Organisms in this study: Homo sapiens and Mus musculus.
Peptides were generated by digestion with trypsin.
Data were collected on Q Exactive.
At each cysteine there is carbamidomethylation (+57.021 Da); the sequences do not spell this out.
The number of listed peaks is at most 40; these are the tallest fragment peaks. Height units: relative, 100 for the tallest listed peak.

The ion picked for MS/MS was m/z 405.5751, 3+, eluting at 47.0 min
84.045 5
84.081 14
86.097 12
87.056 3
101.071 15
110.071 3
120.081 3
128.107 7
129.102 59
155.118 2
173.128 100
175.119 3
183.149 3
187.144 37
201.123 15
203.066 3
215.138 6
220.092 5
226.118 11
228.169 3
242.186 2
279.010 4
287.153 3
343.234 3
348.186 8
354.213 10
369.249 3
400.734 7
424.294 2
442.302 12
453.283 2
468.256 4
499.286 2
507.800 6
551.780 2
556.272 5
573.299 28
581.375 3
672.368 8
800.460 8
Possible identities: {"TVTIKVPQKNS": 0.99}
Modifications: none; Calculated mass: 1213.7030 Da; Precursor error: +0.4 ppm; Intensity explained: 78%; Cleavages seen: 6 of 10; Protein: Aldehyde dehydrogenase X, mitochondrial (ALDH1B1, P30837)
Identified fragments: {"immonium Q-NH3": 84.05, "immonium K-NH3": 84.08, "immonium L/I": 86.10, "immonium N": 87.06, "immonium Q": 101.07, "a(2)": 173.13, "TI-CO internal": 187.14, "b(2)": 201.12, "y(2)-NH3": 203.07, "TI internal": 215.14, "y(2)": 220.09, "PQ internal": 226.12, "KV internal": 228.17, "IK internal": 242.19, "y(5)(2+)": 287.15, "TIK internal": 343.23, "y(3)": 348.19, "PQK internal": 354.21, "y(7)(2+)": 400.73, "VTIK internal": 442.30, "KVPQ internal": 453.28, "PQKN internal": 468.26, "y(9)-NH3(2+)": 499.29, "y(9)(2+)": 507.80, "y(5)-NH3": 556.27, "y(5)": 573.30, "y(6)": 672.37, "y(7)": 800.46}